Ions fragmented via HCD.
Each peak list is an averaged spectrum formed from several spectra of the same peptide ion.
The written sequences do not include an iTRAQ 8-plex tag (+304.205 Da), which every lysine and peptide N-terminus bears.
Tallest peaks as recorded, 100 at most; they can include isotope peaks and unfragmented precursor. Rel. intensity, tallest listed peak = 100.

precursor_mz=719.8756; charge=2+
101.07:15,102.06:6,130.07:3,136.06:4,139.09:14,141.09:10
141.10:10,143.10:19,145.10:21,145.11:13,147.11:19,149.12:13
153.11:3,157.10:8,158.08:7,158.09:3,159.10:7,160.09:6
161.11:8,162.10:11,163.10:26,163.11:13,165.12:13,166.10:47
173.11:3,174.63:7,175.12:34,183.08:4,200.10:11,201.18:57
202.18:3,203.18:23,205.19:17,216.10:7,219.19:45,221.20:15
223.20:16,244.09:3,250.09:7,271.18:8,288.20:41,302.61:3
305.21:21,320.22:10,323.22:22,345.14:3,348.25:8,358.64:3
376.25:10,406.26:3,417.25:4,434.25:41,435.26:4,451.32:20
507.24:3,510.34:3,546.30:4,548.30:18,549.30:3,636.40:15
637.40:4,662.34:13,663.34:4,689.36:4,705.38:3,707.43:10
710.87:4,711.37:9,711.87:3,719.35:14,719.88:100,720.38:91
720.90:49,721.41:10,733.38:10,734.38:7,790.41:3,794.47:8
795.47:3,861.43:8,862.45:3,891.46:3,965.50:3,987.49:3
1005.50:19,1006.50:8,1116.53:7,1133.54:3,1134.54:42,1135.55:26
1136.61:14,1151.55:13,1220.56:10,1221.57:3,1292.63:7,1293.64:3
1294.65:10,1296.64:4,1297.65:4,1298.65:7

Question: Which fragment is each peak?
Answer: 101.07: Imm-Q, 102.06: Imm-E, 158.09: y1-NH3, 175.12: y1, 271.18: y2-NH3, 288.20: y2, 305.21: whole tag, 406.26: a1, 417.25: y3, 434.25: b1, 435.26: b1 iso1, 548.30: b2, 549.30: b2 iso1, 689.36: y6, 710.87: precursor-H2O++, 711.37: precursor-NH3++, 711.87: precursor-NH3++ iso1, 719.88: precursor++, 720.38: precursor++ iso1, 733.38: b4-NH3, 734.38: b4-NH3 iso1, 790.41: y7, 891.46: y8, 965.50: b6, 987.49: y9-H2O, 1005.50: y9, 1006.50: y9 iso1, 1133.54: b8-H2O, 1134.54: b8-NH3, 1135.55: b8-NH3 iso1, 1151.55: b8

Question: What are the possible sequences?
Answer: ENTTSQGEIR
How sure: 0.99
Alternatives: none close

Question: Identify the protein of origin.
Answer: Nuclease SbcCD subunit C (sbcC, P13458), residues 841 to 850.

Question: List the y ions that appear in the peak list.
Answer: y1, y2, y3, y6, y7, y8 and y9.